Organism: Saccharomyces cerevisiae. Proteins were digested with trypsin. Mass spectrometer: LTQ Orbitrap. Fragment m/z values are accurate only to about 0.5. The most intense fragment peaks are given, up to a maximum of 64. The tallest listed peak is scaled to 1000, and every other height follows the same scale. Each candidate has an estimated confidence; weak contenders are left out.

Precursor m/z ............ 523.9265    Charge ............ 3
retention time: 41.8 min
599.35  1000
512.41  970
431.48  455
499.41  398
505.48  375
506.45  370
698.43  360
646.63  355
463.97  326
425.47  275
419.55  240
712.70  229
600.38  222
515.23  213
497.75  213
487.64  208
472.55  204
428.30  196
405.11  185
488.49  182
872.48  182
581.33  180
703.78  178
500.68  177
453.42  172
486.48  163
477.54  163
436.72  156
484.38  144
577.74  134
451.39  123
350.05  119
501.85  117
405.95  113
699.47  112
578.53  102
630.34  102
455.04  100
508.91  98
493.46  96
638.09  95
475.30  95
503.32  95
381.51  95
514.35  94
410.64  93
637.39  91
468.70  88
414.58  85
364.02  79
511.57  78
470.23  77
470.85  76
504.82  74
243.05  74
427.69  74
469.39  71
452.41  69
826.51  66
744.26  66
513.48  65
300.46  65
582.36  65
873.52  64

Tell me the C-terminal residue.
That is lysine (K).

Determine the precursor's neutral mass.
1568.758 Da [(m/z − 1.00728) × 3].

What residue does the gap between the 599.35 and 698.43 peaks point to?
The gap equals 99.08 and corresponds to valine (V), which has a residue mass of 99.07.

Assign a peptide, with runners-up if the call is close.
YDHTINQVDSLHK
How sure: 0.99

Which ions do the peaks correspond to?
484.38 -> y4; 599.35 -> y5 +D; 300.46 -> y5(2+); 698.43 -> y6 +V; 350.05 -> y6(2+); 826.51 -> y7 +Q; 470.85 -> y8(2+) +N; 646.63 -> y11(2+) +HTI; 431.48 -> y11(3+); 630.34 -> b5; 744.26 -> b6 +N; 872.48 -> b7 +Q; 436.72 -> b7(2+); 486.48 -> b8(2+) +V; 712.70 -> b12(2+); 581.33 -> y5-H2O; 427.69 -> b7-H2O(2+); 600.38 -> y5+i; 699.47 -> y6+i; 873.52 -> b7+i

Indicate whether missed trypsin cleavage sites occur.
Missed sites: 0.